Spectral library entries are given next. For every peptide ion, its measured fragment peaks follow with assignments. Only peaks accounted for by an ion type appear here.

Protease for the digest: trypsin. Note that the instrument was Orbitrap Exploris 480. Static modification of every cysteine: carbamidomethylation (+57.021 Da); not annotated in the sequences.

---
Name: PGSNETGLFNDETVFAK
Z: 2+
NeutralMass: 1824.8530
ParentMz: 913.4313
mz_values: [120.081,127.087,129.102,130.086,147.113,155.082,171.113,201.123,202.083,218.150,242.114,244.094,338.145,339.129,345.143,356.156,365.219,457.205,464.289,467.191,468.172,485.199,565.335,568.239,569.219,586.245,625.262,643.270,694.380,728.358,738.337,756.351,809.404,903.422,904.424,923.447,1017.470,1070.514,1240.621,1341.670,1344.576,1362.571,1470.716]
intensity_values: [995,116,490,290,583,472,130,354,115,732,296,114,128,178,106,344,1000,176,299,98,272,546,298,146,130,245,107,113,256,233,132,357,200,203,244,480,120,798,762,677,294,174,182]
assignment: ["Imm-F","a2","y1-H2O","y1-NH3","y1","b2","int. GL","y2-NH3","int. SN","y2","b3","int. NE","b4-H2O","b4-NH3","int. NET","b4","y3","a5","y4","b5-H2O","b5-NH3","b5","y5","b6-H2O","b6-NH3","b6","b7-H2O","b7","y6","a8","b8-H2O","b8","y7","b9","precursor-H2O²⁺","y8","b10","y9","y11","y12","b13-H2O","b13","y13"]
Chance of being right: 99%

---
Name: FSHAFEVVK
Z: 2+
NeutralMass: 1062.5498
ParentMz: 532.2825
mz_values: [102.055,110.071,120.081,129.102,130.086,147.113,191.118,197.103,201.122,207.088,207.110,209.104,219.114,225.099,228.171,229.118,246.181,277.119,296.136,345.251,348.156,354.155,356.170,372.166,376.187,415.232,443.203,447.224,449.746,456.280,458.748,474.292,485.215,523.281,590.274,621.363,691.319,692.399,701.309,719.313,790.385,800.375,818.383,829.457]
intensity_values: [34,811,576,1000,545,763,39,45,73,32,184,152,77,191,51,64,309,58,57,95,168,136,47,168,59,668,159,116,44,57,248,63,145,41,139,196,45,490,62,403,72,69,276,161]
assignment: ["Imm-E","Imm-H","Imm-F","y1-H2O","y1-NH3","y1","int. AF-CO","int. SH-CO","int. EV-CO","int. SH-H2O","a2","int. HA","int. AF","int. SH","y2-H2O","int. EV","y2","int. FE","int. SHA","y3","int. AFE","b3-H2O","int. HAF","b3","int. FEV","y7²⁺","b4","int. AFEV","y8-H2O²⁺","y4-H2O","y8²⁺","y4","int. HAFE","precursor-H2O²⁺","b5","y5","a6","y6","b6-H2O","b6","a7","b7-H2O","b7","y7"]
Chance of being right: 99%